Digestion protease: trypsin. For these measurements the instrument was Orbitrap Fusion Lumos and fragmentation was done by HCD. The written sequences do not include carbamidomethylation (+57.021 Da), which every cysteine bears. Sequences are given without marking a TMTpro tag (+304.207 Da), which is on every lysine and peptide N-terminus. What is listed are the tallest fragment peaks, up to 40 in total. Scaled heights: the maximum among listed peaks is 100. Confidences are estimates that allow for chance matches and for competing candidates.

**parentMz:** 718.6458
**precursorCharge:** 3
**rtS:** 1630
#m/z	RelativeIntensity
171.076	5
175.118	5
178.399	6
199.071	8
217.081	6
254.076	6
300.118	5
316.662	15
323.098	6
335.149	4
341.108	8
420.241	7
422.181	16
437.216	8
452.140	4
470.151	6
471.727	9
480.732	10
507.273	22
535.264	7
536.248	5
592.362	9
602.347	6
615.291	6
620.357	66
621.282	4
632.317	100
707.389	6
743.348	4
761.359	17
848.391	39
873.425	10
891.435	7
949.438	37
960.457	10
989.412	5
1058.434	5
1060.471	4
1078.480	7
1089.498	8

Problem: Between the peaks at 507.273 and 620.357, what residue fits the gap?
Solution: The peaks are 113.084 apart, matching leucine or isoleucine (L/I) with residue mass 113.084.

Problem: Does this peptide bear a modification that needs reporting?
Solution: Yes, report phosphorylation on S5.

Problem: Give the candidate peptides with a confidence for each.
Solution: {"DSISS[Phospho]DSETSEPLSCR": "90%", "DSIS[Phospho]SDSETSEPLSCR": "5%"}
The fragments leave the site open.

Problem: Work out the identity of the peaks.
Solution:
175.118 → y(1)
335.149 → y(2)
422.181 → y(3)
535.264 → y(4)
632.317 → y(5)
316.662 → y(5)^2+
761.359 → y(6)
848.391 → y(7)
949.438 → y(8)
1078.480 → y(9)
420.241 → b(1)
507.273 → b(2)
620.357 → b(3)
707.389 → b(4)
989.412 → b(6)
615.291 → y(5)-NH3
743.348 → y(6)-H2O
1060.471 → y(9)-H2O
602.347 → b(3)-H2O
891.435 → b(6)-H3PO4
1058.434 → b(7)-H2O
592.362 → a(3)
199.071 → int. SE-H2O
217.081 → int. SE

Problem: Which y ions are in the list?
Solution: y1, y2, y3, y4, y5, y6, y7, y8 and y9.

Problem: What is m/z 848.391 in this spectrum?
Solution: m/z 848.391 is y(7): the last 7 residues (SEPLSCR), charge 1+.